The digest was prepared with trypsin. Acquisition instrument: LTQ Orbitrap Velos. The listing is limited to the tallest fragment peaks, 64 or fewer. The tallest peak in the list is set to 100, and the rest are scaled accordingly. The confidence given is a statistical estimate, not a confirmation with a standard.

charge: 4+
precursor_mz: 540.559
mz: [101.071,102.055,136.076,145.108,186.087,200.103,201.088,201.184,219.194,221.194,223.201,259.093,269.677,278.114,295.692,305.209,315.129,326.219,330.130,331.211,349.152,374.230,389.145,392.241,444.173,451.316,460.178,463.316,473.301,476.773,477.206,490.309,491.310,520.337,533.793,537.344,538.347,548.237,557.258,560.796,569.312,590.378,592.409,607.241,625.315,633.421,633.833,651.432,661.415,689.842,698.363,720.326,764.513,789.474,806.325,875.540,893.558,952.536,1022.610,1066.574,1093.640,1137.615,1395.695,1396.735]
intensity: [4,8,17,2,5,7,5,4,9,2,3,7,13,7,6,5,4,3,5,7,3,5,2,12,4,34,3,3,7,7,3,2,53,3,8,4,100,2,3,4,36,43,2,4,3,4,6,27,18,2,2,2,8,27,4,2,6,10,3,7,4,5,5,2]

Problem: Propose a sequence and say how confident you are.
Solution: [iTRAQ8plex]-SVVAQYNAEELLSK[iTRAQ8plex]
Certainty: 99%

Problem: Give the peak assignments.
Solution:
y(2): 538.347
b(2): 491.310
b(3): 590.378
y(1): 451.316
b(5): 789.474
y(3): 651.432
b(4): 661.415
immonium Y: 136.076
y(2)²⁺: 269.677
b(1): 392.241
b(6): 952.536
y(4): 764.513
immonium E: 102.055
b(7): 1066.574
int(AQ): 200.103
b(2)-H2O: 473.301
int(YN): 278.114
int(EE): 259.093
y(5): 893.558
b(8): 1137.615
int(NA): 186.087
b(10): 1395.695
int(AE): 201.088
int(AEE): 330.130
intact tag: 305.209
int(NAEE): 444.173
immonium Q: 101.071
y(3)-H2O: 633.421
int(NAE): 315.129
y(7): 1093.640
y(3)²⁺: 326.219
int(AQYN): 477.206
y(2)-H2O: 520.337
a(2): 463.316
y(5)-H2O: 875.540

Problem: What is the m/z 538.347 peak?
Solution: The peak at m/z 538.347 is y(2): the last 2 residues (SK), charge 1+.